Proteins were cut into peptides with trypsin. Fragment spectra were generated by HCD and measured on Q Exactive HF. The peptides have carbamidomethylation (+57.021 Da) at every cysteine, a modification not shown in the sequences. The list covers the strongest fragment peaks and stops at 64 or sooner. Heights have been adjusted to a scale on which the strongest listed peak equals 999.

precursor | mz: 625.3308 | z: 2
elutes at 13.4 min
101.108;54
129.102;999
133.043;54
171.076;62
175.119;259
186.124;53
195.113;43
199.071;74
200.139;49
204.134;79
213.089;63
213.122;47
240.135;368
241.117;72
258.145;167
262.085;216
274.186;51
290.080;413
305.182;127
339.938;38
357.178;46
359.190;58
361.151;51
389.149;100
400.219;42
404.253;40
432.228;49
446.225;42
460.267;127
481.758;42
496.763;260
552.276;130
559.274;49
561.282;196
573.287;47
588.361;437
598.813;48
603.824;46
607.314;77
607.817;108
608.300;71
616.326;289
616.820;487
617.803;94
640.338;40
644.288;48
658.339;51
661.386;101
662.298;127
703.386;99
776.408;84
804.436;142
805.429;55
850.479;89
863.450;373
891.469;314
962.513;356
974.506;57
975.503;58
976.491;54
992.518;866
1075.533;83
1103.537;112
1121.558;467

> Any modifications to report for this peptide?
Negative.

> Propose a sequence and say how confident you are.
KETSTDKWVR (firm, 99%)

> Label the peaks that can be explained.
m/z 101.108: a1
m/z 175.119: y1
m/z 240.135: b2-H2O
m/z 241.117: b2-NH3
m/z 258.145: b2
m/z 274.186: y2
m/z 359.190: b3
m/z 446.225: b4
m/z 460.267: y3
m/z 496.763: y8²⁺
m/z 552.276: y9-H2O²⁺
m/z 561.282: y9²⁺
m/z 588.361: y4
m/z 616.326: p-H2O²⁺
m/z 616.820: p-NH3²⁺
m/z 644.288: b6-H2O
m/z 662.298: b6
m/z 703.386: y5
m/z 804.436: y6
m/z 891.469: y7
m/z 974.506: y8-H2O
m/z 975.503: y8-H2O+i
m/z 992.518: y8
m/z 1075.533: b9
m/z 1121.558: y9

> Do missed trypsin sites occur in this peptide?
2 left uncut: after K1 and K7.

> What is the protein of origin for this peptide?
Titin (Ttn, A2ASS6), residues 32158 to 32167.

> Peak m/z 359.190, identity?
m/z 359.190 is due to b3, that is, the first 3 residues (KET), charge 1+.